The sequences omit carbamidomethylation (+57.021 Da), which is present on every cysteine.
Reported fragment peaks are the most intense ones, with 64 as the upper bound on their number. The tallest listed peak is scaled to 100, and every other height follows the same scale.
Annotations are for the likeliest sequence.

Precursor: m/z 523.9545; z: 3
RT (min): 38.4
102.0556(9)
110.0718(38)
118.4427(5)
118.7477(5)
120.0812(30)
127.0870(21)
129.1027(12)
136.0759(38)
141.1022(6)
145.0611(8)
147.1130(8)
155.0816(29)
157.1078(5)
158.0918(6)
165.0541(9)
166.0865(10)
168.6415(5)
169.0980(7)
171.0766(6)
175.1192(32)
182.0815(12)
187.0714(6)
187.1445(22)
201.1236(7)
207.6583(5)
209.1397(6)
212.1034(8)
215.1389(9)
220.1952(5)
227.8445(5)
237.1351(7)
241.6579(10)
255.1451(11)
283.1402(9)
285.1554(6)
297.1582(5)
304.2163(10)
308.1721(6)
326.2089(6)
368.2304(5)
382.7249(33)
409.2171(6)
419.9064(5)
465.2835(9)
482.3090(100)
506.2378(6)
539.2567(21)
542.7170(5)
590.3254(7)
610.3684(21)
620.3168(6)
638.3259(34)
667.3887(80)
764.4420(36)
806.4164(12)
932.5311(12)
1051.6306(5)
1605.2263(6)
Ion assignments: [(175.1192, "y1"), (482.3090, "y4"), (241.6579, "y4^2+"), (610.3684, "y6"), (667.3887, "y7"), (764.4420, "y8"), (382.7249, "y8^2+"), (932.5311, "y10"), (145.0611, "b2"), (539.2567, "b6"), (638.3259, "b7"), (806.4164, "b9"), (157.1078, "y1-H2O"), (158.0918, "y1-NH3"), (368.2304, "y3-NH3"), (465.2835, "y4-NH3"), (620.3168, "b7-H2O"), (127.0870, "internal PG-CO"), (141.1022, "internal PA-CO"), (155.0816, "internal PG"), (169.0980, "internal PA"), (209.1397, "internal VH-CO"), (212.1034, "internal PGG"), (237.1351, "internal VH"), (283.1402, "internal APGG"), (308.1721, "internal AVH"), (110.0718, "imm(H)")]
Call: GSSAVHVPAPGGAPPIR, confident
Modifications: none | Calculated monoisotopic mass: 1568.8423 Da | Precursor error: -0.4 ppm | Explained intensity: 67% | Backbone bonds with an ion: 8 of 16 | Protein match: Basement membrane-specific heparan sulfate proteoglycan core protein (HSPG2, P98160) | Protein positions: 2814-2830 | Protein's organism: Homo sapiens | Termini: one end was not made by the enzyme

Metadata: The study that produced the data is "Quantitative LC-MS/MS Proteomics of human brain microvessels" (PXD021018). Organism: Homo sapiens. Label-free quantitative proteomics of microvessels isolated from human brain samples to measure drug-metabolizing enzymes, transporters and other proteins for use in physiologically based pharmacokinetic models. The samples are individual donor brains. Sample details: material: brain microvessels; extract: tryptic peptides (FASP). Protease for the digest: trypsin. The fragmentation method was HCD, and the measurements were made on Q Exactive HF.